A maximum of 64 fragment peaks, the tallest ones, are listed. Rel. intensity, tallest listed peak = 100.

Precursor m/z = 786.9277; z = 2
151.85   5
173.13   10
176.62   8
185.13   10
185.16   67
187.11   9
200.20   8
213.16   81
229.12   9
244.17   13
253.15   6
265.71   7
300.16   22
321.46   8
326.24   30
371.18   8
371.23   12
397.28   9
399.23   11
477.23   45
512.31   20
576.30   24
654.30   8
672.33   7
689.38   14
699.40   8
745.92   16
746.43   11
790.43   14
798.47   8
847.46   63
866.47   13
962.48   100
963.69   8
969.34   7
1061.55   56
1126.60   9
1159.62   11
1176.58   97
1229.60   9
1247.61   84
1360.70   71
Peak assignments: 477.23 [y4], 576.30 [y5 +V], 689.38 [y6 +L], 790.43 [y7 +T], 847.46 [y8 +G], 962.48 [y9 +D], 1061.55 [y10 +V], 1176.58 [y11 +D], 1247.61 [y12 +A], 1360.70 [y13 +L], 213.16 [b2 +LV], 326.24 [b3 +L], 397.28 [b4 +A], 512.31 [b5 +D], 1229.60 [y12-H2O], 866.47 [b9-H2O], 185.16 [a2], 185.13 [LA internal], 300.16 [LAD internal], 371.23 [GTLV internal], 399.23 [VLAD internal]
Peptide matches:
- LVLADVDGTLVTNDK (0.99)
Modified residues: none; Intensity explained: 82%; Cleavages seen: 10 of 14; Source protein: Sugar phosphatase YidA (yidA1, A0A0D8FTR8); Location: 9-23; Stretches of unproven order: L1-V2, T12-K15

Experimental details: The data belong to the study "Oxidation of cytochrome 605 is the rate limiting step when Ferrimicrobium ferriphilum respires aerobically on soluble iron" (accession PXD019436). Material from Ferrimicrobium acidiphilum DSM 19497 was analysed. Sample details: strain: DSM 19497; material: cells. The peptides result from digestion with trypsin. The spectra come from Orbitrap Fusion, and fragmentation was by HCD.